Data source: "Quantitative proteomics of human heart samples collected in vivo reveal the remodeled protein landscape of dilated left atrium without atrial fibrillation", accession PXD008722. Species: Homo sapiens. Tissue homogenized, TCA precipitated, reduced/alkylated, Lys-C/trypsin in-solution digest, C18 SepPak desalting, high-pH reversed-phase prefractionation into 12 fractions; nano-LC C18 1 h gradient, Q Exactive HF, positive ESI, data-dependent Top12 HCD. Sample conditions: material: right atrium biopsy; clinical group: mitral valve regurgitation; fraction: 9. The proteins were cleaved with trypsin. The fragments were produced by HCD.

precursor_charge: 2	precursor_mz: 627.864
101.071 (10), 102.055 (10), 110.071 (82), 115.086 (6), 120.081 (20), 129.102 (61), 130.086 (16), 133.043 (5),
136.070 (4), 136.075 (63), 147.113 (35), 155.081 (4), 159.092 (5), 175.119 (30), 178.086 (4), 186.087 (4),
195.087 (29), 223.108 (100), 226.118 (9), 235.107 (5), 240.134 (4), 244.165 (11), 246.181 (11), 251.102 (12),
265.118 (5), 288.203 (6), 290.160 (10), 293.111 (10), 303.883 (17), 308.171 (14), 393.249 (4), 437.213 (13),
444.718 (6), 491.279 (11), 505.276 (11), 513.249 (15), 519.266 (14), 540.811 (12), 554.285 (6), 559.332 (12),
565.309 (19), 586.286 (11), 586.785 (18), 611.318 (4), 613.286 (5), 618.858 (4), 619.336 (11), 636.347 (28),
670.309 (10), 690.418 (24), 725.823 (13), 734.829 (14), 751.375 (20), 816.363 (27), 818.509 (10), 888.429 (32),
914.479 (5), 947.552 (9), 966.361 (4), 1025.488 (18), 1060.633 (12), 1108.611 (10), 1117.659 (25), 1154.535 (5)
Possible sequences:
* HGLEKPISFVK (0.99)
Molecular formula: C59H95N15O15 | Bond coverage: 8 of 10 | Protein match: NBAS subunit of NRZ tethering complex (NBAS, A2RRP1) | Protein positions: 1053-1063 | Taxon: Homo sapiens | Measured neutral mass: 1253.713 Da
Peak assignments: 102.055 = imm(E), 110.071 = imm(H), 120.081 = imm(F), 129.102 = y1-H2O, 130.086 = y1-NH3, 147.113 = y1, 195.087 = b2, 246.181 = y2, 290.160 = b3-H2O, 308.171 = b3, 393.249 = y3, 437.213 = b4, 505.276 = b9++, 559.332 = y10++, 565.309 = b5, 618.858 = p-H2O++, 690.418 = y6, 818.509 = y7, 947.552 = y8, 1060.633 = y9, 1108.611 = b10, 1117.659 = y10